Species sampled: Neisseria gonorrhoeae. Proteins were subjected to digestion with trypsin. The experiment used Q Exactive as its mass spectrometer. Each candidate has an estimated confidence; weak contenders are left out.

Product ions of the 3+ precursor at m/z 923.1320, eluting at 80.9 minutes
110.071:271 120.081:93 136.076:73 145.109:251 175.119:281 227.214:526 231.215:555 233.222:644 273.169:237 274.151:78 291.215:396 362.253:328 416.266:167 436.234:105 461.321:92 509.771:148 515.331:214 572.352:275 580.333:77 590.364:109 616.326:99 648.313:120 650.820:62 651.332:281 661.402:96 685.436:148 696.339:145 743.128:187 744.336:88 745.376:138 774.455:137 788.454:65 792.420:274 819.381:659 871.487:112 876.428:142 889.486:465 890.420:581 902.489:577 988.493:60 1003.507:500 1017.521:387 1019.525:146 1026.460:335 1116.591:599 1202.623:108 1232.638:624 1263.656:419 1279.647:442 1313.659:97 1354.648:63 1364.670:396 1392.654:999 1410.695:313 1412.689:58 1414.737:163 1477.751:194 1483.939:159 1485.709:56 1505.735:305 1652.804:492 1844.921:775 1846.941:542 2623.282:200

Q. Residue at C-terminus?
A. Residue: arginine (R).

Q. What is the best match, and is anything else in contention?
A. (+144.10)-ELK(+144.10)DNEVDC(+57.02)IFLIAPTTTEDR [fairly high, 90%]

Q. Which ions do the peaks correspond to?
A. y7 819.381, y10 1116.591, y8 890.420, y9 1003.507, y11 1263.656, y1 175.119, whole tag 145.109, b9^2 696.339, b4 774.455, b5-NH3 871.487, b5-NH3^2 436.234, b8^2 616.326, immonium F 120.081, b1 274.151

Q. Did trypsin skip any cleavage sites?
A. Count: 1. Location: after K3.

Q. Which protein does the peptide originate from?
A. Tryptophan synthase alpha chain (trpA, Q5F9Y6), residues 140 to 160.